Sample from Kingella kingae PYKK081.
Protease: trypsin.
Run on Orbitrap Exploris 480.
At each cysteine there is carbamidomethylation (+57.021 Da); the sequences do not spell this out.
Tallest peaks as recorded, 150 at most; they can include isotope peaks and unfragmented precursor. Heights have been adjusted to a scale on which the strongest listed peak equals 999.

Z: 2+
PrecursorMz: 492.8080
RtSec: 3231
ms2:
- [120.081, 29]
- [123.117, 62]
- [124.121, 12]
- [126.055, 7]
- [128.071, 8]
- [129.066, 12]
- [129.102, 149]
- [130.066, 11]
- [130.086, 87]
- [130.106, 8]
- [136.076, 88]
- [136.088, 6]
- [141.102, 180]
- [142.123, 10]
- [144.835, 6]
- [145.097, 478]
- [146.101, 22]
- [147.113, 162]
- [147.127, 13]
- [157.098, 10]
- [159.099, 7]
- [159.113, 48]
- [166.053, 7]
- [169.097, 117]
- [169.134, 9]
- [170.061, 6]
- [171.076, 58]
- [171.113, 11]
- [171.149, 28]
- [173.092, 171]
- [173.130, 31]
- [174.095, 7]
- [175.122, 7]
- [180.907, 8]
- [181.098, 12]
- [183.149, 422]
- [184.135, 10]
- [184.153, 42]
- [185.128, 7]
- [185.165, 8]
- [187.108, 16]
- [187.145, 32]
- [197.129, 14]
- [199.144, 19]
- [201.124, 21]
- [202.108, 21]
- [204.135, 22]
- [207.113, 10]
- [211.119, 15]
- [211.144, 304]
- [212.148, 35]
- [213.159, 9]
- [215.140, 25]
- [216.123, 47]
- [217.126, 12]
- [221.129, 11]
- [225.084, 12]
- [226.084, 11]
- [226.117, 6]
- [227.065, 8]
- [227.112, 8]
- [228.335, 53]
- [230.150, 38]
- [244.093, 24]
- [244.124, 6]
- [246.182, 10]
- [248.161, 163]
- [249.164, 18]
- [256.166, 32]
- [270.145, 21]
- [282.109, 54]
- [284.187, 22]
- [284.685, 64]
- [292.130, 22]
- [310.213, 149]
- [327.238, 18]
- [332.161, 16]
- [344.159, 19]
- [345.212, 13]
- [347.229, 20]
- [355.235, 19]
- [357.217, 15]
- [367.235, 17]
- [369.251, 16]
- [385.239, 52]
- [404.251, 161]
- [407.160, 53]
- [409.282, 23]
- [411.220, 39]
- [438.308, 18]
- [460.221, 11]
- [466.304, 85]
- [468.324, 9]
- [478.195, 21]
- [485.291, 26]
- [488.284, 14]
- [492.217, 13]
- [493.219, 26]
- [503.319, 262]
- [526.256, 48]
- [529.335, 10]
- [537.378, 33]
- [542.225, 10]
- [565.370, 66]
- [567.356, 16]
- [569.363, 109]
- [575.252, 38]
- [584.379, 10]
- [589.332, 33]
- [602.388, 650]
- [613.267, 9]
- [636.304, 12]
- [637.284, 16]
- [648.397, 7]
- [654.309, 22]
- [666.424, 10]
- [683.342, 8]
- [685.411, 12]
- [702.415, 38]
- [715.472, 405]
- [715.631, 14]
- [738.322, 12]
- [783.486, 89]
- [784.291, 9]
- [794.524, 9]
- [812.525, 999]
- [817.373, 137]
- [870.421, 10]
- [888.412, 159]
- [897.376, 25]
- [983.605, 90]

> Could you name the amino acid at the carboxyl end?
Lysine [K].

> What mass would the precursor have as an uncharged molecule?
Evaluating 2 × (m/z − 1.00728) gives 983.601 Da.

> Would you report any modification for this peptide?
Modifications to report: none.

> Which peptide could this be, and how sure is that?
TAPLVVGVTK
P(correct): 99%

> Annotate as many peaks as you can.
147.11 = y1; 248.16 = y2; 347.23 = y3; 404.25 = y4; 503.32 = y5; 602.39 = y6; 715.47 = y7; 812.53 = y8; 173.09 = b2; 270.15 = b3; 129.10 = y1-H2O; 130.09 = y1-NH3; 230.15 = y2-H2O; 584.38 = y6-H2O; 145.10 = a2; 141.10 = int. AP-CO; 157.10 = int. VG; 169.10 = int. AP; 171.15 = int. VV-CO; 173.13 = int. VT-CO; 183.15 = int. PL-CO; 185.17 = int. LV-CO; 199.14 = int. VV; 201.12 = int. VT; 211.14 = int. PL; 213.16 = int. LV; 256.17 = int. VVG; 310.21 = int. PLV; 355.24 = int. VVGV; 357.22 = int. VGVT; 369.25 = int. LVVG; 409.28 = int. PLVV; 466.30 = int. PLVVG; 565.37 = int. PLVVGV; 130.11 = y1-H2O iso1; 146.10 = a2 iso1; 174.10 = b2 iso1; 184.15 = int. PL-CO iso1; 212.15 = int. PL iso1; 249.16 = y2 iso1

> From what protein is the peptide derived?
Small GTP-binding protein domain (NCTC10529_00273, A0AAX2J0Z0), residues 117 to 126.